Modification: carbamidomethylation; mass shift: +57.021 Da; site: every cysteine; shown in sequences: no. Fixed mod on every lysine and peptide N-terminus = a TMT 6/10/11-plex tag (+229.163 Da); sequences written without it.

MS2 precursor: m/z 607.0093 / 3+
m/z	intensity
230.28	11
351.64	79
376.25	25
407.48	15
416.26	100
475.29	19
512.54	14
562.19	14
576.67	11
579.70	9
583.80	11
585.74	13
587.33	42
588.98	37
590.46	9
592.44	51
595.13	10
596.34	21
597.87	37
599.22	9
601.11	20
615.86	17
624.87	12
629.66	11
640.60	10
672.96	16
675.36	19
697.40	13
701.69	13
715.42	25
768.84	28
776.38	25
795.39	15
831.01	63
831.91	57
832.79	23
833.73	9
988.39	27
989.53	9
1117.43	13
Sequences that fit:
- CATITPDEARVK [99%]
Monoisotopic mass: 1818.0075 Da | Share of listed intensity explained: 44% | Protein: Isocitrate dehydrogenase [NADP], mitochondrial (IDP1, P21954) | Protein positions: 89-100 | Organism: Saccharomyces cerevisiae | Order not shown by the fragments: A2-T3, P6-D7
Annotation:
- 351.64: y4^2
- 376.25: y1
- 416.26: y5^2
- 475.29: y2
- 562.19: b3
- 585.74: b9-18^2
- 595.13: b9^2
- 601.11: parent-18^3
- 629.66: y9^2
- 672.96: b10^2
- 675.36: b4
- 715.42: y11^2
- 776.38: b5
- 988.39: b7
- 989.53: b7 M+1
- 1117.43: b8

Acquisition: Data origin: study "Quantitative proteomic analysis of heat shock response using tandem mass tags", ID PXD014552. The biological source of the sample is Saccharomyces cerevisiae. Sample details: run type: fraction series; method: TMT 2-plex, multinotch SPS-MS3, Orbitrap Fusion; fraction: super-fraction 1. The fragment scans are low resolution (about ±0.5 m/z).